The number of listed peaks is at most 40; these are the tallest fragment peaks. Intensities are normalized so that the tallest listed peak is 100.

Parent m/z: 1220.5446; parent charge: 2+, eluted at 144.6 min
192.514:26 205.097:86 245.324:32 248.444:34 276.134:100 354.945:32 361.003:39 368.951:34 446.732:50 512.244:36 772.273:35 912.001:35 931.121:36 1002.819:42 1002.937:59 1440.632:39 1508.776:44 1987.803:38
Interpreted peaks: 205.097: b_2, 276.134: b_3, 1440.632: b_13
Hits:
1) FGALSDLTEEDFDYTM(ox)NTNLK (60%)
2) something else (40%)

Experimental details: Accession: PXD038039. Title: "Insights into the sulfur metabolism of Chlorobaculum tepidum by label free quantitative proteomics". The sample analysed here came from Chlorobaculum tepidum TLS. The sample: material: whole cell lysate; time: 40 hours post incubation. Cleavage enzyme: trypsin. Method used for fragmentation: HCD.